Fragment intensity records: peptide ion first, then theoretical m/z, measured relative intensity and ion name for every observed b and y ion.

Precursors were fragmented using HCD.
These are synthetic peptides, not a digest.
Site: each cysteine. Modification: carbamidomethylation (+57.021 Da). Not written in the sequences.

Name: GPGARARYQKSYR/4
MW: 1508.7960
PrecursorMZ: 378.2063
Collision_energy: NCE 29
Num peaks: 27
155.081 2 b2
175.119 1 y1
212.103 1 b3
213.111 1 y3 2+
220.124 1 b5 2+
277.152 1 b8 3+
277.158 1 y4 2+
333.693 1 b7 2+
338.182 2 y2
362.537 1 b10 3+
391.548 1 b11 3+
409.895 1 y9 3+
415.225 1 b8 2+
422.719 1 y6 2+
425.214 4 y3
433.574 2 y10 3+
439.241 1 b5
452.581 100 y11 3+
479.254 4 b9 2+
484.932 21 y12 3+
500.770 1 y7 2+
510.278 1 b6
536.288 1 y8 2+
543.302 1 b10 2+
553.309 1 y4
681.368 1 y5
844.431 1 y6

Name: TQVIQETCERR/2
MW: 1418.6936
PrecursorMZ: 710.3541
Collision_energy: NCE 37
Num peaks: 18
175.119 28 y1
230.114 100 b2
329.182 39 b3
331.220 11 y2
361.174 4 y5 2+
442.266 3 b4
460.263 2 y3
489.725 3 y7 2+
546.267 7 y8 2+
570.325 2 b5
595.801 7 y9 2+
659.830 5 y10 2+
721.341 5 y5
850.384 3 y6
978.442 5 y7
1091.526 5 y8
1190.595 3 y9
1245.589 3 b10

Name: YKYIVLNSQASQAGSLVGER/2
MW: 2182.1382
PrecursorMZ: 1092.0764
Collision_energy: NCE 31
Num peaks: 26
175.119 19 y1
292.166 40 b2
361.183 39 y3
455.229 47 b3
460.251 14 y4
568.313 30 b4
573.336 8 y5
667.381 33 b5
717.389 24 y7
780.465 22 b6
788.426 29 y8
894.508 12 b7
916.485 15 y9
981.540 8 b8
1003.517 48 y10
1010.545 13 y19 2+
1074.554 56 y11
1109.599 7 b9
1180.636 11 b10
1202.612 30 y12
1289.644 61 y13
1403.687 100 y14
1516.771 91 y15
1615.840 65 y16
1728.924 18 y17
1891.987 6 y18

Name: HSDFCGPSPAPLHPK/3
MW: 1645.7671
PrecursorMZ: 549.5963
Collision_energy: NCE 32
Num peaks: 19
147.113 10 y1
225.098 8 b2
244.166 24 y2
296.184 18 y5 2+
340.125 9 b3
380.229 30 y7 2+
381.224 14 y3
444.669 6 b8 2+
472.272 3 y9 2+
487.194 13 b4
591.361 76 y5
647.224 25 b5
662.398 15 y6
704.246 100 b6
759.451 96 y7
846.483 20 y8
888.331 27 b8
943.536 4 y9
1266.557 3 b12

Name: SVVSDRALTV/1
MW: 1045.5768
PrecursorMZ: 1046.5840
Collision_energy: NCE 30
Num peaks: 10
187.108 9 b2
286.176 11 b3
373.208 3 b4
559.356 100 y5
644.336 40 b6
674.383 6 y6
715.373 7 b7
761.415 3 y7
828.457 13 b8
929.505 21 b9